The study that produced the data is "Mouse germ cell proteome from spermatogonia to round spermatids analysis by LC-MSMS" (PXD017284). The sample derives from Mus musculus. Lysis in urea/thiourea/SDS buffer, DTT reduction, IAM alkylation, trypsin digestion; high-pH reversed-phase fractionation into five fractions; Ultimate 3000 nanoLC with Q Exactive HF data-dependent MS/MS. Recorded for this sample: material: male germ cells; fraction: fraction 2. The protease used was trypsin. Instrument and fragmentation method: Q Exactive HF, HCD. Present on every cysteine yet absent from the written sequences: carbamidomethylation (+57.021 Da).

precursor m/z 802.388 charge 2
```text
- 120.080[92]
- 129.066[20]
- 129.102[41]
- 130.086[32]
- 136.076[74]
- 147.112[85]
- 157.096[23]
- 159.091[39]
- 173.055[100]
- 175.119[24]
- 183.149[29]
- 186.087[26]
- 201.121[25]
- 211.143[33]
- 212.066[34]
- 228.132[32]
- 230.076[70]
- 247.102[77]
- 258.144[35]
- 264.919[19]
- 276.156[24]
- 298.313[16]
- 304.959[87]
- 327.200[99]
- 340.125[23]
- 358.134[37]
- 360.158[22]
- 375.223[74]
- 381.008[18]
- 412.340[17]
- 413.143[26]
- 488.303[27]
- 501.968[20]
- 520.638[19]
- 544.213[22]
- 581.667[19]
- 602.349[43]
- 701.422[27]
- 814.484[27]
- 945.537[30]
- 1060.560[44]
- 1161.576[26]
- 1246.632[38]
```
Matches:
1. DGGQWDMLVNIVEK (prob. 99%)
Chemical formula: C70H110N18O23S | Monoisotopic mass: 1602.7712 Da | Intensity explained: 59% | Bonds covered: 11 of 13 | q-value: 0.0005 | Taxon: Mus musculus | Stretches of unproven order: D1-G2, M7-L8
Peaks accounted for: {"b2": 173.055, "int. LVN": 327.200, "y1": 147.112, "y3": 375.223, "b3": 230.076, "y9": 1060.560, "y5": 602.349, "y1-H2O": 129.102, "Imm-W": 159.091, "y10": 1246.632, "b4": 358.134, "y2-H2O": 258.144, "b3-H2O": 212.066, "int. NI": 228.132, "y1-NH3": 130.086, "y8": 945.537, "y6": 701.422, "y4": 488.303, "int. GQ": 186.087, "y2": 276.156, "b4-H2O": 340.125, "b5": 544.213, "int. DML": 360.158}